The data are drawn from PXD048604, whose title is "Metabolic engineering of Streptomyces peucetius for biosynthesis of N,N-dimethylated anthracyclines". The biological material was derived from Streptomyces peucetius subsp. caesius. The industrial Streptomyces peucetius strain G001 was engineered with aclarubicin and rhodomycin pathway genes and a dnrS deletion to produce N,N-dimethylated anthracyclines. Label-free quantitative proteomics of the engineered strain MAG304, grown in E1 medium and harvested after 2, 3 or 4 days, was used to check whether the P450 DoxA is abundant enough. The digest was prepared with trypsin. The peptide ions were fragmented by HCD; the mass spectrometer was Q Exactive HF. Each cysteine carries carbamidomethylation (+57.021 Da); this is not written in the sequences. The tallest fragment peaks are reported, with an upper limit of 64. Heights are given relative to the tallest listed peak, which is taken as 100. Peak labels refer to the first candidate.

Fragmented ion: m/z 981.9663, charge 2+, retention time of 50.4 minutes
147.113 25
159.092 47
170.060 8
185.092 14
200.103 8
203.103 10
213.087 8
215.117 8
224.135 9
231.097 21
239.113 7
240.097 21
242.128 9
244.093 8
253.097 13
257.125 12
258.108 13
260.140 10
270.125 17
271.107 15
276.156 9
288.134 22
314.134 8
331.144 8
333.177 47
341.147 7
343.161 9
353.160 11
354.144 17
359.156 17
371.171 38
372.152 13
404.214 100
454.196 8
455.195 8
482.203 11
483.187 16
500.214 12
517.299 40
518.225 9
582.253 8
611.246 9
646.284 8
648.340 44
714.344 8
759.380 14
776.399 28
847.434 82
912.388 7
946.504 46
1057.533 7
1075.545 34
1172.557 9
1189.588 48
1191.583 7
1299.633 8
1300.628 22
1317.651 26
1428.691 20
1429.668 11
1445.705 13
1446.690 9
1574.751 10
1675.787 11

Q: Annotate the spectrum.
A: y1 147.113 | y2 276.156 | y3 333.177 | y4 404.214 | y5 517.299 | y6 648.340 | y7 776.399 | y8 847.434 | y9 946.504 | y10 1075.545 | y11 1189.588 | y12 1317.651 | y13 1445.705 | y14 1574.751 | y15 1675.787 | b2 288.134 | b4 518.225 | b5 646.284 | y10-H2O 1057.533 | y11-NH3 1172.557 | y12-H2O 1299.633 | y12-NH3 1300.628 | y13-NH3 1428.691 | b2-H2O 270.125 | b3-H2O 371.171 | b4-H2O 500.214 | a2 260.140 | int(TT-H2O) 185.092 | int(AQ) 200.103 | int(TT) 203.103 | int(TE-H2O) 213.087 | int(TE) 231.097 | int(EQ-H2O) 240.097 | int(NE) 244.093 | int(QQ) 257.125 | int(EQ) 258.108 | int(AQM) 331.144 | int(TEQ-H2O) 341.147 | int(NEV) 343.161 | int(QNE-H2O) 354.144 | int(TEQ) 359.156 | int(QNE) 372.152 | imm(W) 159.092

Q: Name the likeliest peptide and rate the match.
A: WTTEQQNEVAQMIAGEK 99%

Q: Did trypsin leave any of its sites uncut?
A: There are none.

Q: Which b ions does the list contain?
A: b2, b4 and b5.

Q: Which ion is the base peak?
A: m/z 404.214 is assigned as y4, that is, the last 4 residues (AGEK), charge 1+.